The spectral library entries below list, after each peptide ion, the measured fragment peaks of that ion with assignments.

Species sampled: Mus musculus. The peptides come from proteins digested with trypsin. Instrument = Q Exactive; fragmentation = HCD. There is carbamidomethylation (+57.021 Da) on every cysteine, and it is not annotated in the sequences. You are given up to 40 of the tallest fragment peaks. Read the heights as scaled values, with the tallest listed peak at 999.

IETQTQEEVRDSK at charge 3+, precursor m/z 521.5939
102.055;133 (imm E)|119.081;120
129.102;145 (y(1)-18)|147.113;66 (y(1))
149.044;134|167.055;434
168.055;125|169.052;157
195.076;87|215.139;565 (a(2))
223.064;130|230.114;205
234.145;367 (y(2))|239.095;100
241.092;76|243.134;308 (b(2))
281.050;70|283.048;89
299.061;760|301.059;999
344.975;91|345.974;65
346.973;204|360.028;59
361.026;178|416.039;74
417.035;353|505.273;78 (y(4))
546.266;110 (y(9)(2+))|601.294;41 (y(10)-18(2+))
601.788;100 (y(10)-17(2+))|604.339;66 (y(5))
660.821;347 (y(11)(2+))|716.837;105 (y(12)-17(2+))
725.346;205 (y(12)(2+))|733.380;94 (y(6))
862.424;103 (y(7))|990.479;91 (y(8))
1087.480;63|1091.538;152 (y(9))
Chance of being right: 99%

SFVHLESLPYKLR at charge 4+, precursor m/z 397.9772
110.072;453 (imm H)|113.108;282
120.081;555 (imm F)|123.117;92
129.102;77|136.076;146 (imm Y)
148.735;76|155.070;476
162.091;87|166.061;131
175.119;156 (y(1))|185.059;66
207.113;999 (a(2))|208.953;77
220.108;107|237.135;110 (int. VH)
325.111;71|338.712;610 (y(5)(2+))
344.976;328|355.915;78
364.042;140|381.060;165
416.298;314 (y(3))|419.242;318 (y(10)(3+))
502.218;101|559.830;171 (y(9)(2+))
579.363;135 (y(4))|676.415;584 (y(5))
713.364;95 (b(6))
Chance of being right: 99%

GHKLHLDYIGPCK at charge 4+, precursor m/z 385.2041
110.071;109 (imm H)|127.087;276
129.102;702 (y(1)-18)|130.087;185 (y(1)-17)
131.118;106|136.076;298 (imm Y)
147.113;292 (y(1))|149.046;156
155.082;106|167.056;720
170.096;80|185.092;78
189.087;95|195.088;247 (b(2))
202.601;78 (y(3)(2+))|221.084;71
225.042;813|239.095;999
242.150;72|257.248;309
258.090;69|278.184;395
295.104;473|299.060;538
307.143;173 (y(2))|313.113;207
315.113;94 (int. GPC)|326.461;90
339.109;75|363.197;93
367.069;197|369.041;213
401.223;190 (b(7)(2+))|404.195;195 (y(3))
461.216;435 (y(4))|468.754;81
482.752;257 (b(8)(2+))|555.362;207
598.429;104|642.319;72
Chance of being right: 99%